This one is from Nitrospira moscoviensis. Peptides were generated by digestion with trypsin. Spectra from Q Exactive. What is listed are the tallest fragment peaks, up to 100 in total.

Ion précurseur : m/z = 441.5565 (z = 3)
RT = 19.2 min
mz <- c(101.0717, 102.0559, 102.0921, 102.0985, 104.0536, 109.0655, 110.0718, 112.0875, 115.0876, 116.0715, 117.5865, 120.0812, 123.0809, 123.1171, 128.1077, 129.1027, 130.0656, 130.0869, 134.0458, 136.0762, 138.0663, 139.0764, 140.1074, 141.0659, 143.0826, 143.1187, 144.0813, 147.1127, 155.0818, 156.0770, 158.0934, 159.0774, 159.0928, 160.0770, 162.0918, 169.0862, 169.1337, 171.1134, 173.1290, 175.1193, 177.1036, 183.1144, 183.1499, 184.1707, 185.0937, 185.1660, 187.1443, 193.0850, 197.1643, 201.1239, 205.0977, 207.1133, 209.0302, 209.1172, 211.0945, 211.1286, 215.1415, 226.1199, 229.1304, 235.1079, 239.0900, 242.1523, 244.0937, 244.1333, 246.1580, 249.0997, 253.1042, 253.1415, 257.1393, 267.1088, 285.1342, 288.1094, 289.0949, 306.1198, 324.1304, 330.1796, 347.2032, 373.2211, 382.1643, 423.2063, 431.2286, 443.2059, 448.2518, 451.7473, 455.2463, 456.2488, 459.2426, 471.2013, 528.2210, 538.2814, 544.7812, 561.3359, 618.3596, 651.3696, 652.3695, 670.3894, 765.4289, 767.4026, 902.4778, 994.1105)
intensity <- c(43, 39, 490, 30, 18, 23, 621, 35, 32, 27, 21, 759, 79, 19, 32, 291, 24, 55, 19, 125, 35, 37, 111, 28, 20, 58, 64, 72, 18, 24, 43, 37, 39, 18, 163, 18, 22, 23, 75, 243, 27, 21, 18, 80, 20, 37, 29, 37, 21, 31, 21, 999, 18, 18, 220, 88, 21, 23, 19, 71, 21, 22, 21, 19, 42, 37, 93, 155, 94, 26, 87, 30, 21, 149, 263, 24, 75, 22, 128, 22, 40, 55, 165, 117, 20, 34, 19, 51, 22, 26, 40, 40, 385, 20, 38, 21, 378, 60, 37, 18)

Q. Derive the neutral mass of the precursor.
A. 1321.648 Da, i.e. (m/z − 1.00728) × 3.

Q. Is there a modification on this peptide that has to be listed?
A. No reportable modification.

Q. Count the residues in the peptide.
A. 12 residues long.

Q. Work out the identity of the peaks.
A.
175.1193	y1 +R
246.1580	y2 +A
347.2032	y3 +T
448.2518	y4 +T
561.3359	y5 +I
618.3596	y6 +G
765.4289	y7 +F
902.4778	y8 +H
451.7473	y8++
544.7812	y10++ +GE
235.1079	b2 +SF
158.0934	y1-NH3
229.1304	y2-NH3
330.1796	y3-NH3
431.2286	y4-NH3
207.1133	a2
143.1187	internal GI-CO
171.1134	internal GI
177.1036	internal FG-CO
187.1443	internal IT-CO
205.0977	internal FG
215.1415	internal IT
249.0997	internal EH-H2O
257.1393	internal HF-CO
267.1088	internal EH
285.1342	internal HF
306.1198	internal GEH-H2O
324.1304	internal GEH
471.2013	internal FGEH
102.0559	E immonium
110.0718	H immonium
112.0875	R-NH3 immonium
120.0812	F immonium

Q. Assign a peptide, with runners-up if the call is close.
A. SFGEHFGITTAR (prob. 0.99)

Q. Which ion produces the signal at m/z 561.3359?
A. Identity of m/z 561.3359: y5 - the last 5 residues (ITTAR), charge 1+.